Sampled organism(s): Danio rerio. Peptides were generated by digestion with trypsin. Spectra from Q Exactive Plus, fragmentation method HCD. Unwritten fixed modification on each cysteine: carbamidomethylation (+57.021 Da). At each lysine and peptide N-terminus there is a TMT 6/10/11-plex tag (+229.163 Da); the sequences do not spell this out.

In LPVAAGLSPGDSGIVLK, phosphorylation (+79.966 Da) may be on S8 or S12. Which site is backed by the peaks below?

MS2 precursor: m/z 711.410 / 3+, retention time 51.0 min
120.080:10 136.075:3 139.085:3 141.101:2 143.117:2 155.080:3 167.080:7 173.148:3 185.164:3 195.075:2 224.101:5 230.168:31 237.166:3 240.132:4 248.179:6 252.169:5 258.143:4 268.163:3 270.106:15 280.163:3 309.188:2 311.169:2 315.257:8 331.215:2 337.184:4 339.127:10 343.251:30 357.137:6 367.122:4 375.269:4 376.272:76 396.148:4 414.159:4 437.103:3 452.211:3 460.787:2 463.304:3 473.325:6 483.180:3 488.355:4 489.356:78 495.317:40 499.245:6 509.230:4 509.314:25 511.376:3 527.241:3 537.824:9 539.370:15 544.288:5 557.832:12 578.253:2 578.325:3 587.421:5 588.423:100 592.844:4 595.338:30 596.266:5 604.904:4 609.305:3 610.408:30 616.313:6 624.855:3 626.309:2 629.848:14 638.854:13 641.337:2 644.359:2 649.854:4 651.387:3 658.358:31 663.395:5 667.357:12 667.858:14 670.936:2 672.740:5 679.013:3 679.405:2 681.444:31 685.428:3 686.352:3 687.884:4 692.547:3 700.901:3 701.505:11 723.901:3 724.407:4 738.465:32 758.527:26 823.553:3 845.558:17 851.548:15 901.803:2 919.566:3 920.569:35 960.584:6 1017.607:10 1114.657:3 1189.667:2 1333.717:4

Checked against y9++ at 557.832, y6 at 845.558 and y8 at 1017.607: S8 fits, no fit for S12. The modification lies on S8, hence LPVAAGLS[Phospho]PGDSGIVLK.

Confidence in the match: 99%
Explained peaks: 155.08: int PG, 230.17: cleaved tag, 240.13: int SGI-H2O, 258.14: int SGI, 268.16: int PVA, 270.11: int PGD, 315.26: a1, 343.25: b1, 357.14: int PGDS, 376.27: y1, 414.16: int PGDSG, 437.10: int S[Phospho]PGD, 489.36: y2, 511.38: a3, 527.24: int PGDSGI, 539.37: b3, 557.83: y9++, 588.42: y3, 610.41: b4, 641.34: y10++, 681.44: b5, 701.51: y4, 738.47: b6, 758.53: y5, 823.55: a7, 845.56: y6, 851.55: b7, 920.57: b8-H3PO4, 960.58: y7, 1017.61: y8, 1114.66: y9, 1189.67: b11-H3PO4, 1333.72: b13-H3PO4